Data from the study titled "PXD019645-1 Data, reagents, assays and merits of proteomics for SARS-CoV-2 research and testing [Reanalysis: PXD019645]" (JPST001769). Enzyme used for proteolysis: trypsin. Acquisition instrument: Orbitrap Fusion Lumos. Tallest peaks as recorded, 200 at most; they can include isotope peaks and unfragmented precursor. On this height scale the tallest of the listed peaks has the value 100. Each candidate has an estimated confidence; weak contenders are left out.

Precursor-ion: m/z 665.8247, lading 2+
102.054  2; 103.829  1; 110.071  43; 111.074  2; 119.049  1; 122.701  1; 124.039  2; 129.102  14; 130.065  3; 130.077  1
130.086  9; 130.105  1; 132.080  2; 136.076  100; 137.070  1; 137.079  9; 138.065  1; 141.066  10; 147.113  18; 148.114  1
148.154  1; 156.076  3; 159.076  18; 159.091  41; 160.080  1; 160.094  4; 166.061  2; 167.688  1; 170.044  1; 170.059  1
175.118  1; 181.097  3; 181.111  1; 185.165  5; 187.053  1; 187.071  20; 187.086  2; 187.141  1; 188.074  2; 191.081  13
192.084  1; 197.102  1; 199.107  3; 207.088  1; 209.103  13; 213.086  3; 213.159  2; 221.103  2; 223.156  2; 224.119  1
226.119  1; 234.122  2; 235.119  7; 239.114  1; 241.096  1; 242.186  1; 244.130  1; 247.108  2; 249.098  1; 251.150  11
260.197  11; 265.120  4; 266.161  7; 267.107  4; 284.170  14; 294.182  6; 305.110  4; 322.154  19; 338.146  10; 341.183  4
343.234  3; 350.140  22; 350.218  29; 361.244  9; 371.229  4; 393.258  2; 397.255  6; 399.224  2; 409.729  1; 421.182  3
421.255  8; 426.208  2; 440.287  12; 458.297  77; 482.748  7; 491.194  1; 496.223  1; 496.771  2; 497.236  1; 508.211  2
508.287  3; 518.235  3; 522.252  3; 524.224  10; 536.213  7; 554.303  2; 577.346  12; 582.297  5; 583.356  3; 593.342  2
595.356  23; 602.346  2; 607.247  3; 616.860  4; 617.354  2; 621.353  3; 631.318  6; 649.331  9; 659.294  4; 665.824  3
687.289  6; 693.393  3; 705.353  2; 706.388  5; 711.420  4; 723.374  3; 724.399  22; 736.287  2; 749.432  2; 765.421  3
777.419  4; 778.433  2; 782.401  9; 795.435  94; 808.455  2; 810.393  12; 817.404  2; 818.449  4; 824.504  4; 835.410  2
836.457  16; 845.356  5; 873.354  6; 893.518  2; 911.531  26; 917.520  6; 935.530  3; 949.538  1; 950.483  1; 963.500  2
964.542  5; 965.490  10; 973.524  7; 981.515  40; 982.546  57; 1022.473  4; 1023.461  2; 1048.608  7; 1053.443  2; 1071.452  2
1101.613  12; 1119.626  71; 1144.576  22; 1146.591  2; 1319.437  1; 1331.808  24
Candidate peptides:
1) GEYWAEHPTIK | 99%
Mods: none
Chemical formula: C62H87N15O18
Precursor mass error: -0.4 ppm
Bond coverage: 9 of 10
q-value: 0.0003
Measured neutral mass: 1329.635 Da
Peak identities: 102.054 = immonium E, 110.071 = immonium H, 111.074 = immonium H 13C, 129.102 = y1-H2O, 130.086 = y1-NH3, 136.076 = immonium Y, 137.079 = immonium Y 13C, 147.113 = y1, 148.114 = y1 13C, 159.076 = a2, 159.091 = immonium W, 160.080 = a2 13C, 160.094 = immonium W 13C, 181.097 = int(PT-H2O), 187.071 = b2, 188.074 = b2 13C, 199.107 = int(PT), 235.119 = int(HP), 239.114 = int(EH-CO), 242.186 = y2-H2O, 249.098 = int(EH-H2O), 260.197 = y2, 267.107 = int(EH), 338.146 = int(AEH), 343.234 = y3-H2O, 361.244 = y3, 440.287 = y4-H2O, 458.297 = y4, 482.748 = y8-NH3^2, 524.224 = int(WAEH), 536.213 = b4, 577.346 = y5-H2O, 595.356 = y5, 607.247 = b5, 665.824 = precursor^2, 706.388 = y6-H2O, 724.399 = y6, 736.287 = b6, 777.419 = y7-H2O, 795.435 = y7, 845.356 = a7, 873.354 = b7, 963.500 = y8-H2O, 981.515 = y8, 1053.443 = b9-H2O, 1071.452 = b9, 1144.576 = y9